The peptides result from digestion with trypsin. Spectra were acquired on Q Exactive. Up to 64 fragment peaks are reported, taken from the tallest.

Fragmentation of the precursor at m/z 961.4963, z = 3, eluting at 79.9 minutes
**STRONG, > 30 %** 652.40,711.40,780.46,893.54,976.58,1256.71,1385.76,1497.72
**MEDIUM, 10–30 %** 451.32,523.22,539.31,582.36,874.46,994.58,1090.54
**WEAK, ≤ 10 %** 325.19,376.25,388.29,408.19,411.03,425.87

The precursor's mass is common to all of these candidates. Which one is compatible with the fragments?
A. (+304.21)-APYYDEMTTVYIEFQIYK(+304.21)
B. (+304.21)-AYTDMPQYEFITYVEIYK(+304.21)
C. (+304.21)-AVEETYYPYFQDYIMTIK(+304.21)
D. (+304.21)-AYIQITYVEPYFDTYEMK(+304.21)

D

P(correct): 99%
Assigned peaks: 376.25: b1; 408.19: internal-PYF; 451.32: y1; 523.22: internal-PYFD; 539.31: b2; 582.36: y2; 652.40: b3; 711.40: y3; 780.46: b4; 874.46: y4; 893.54: b5; 976.58: b6-H2O; 994.58: b6; 1090.54: y6; 1256.71: b8; 1385.76: b9; 1497.72: y9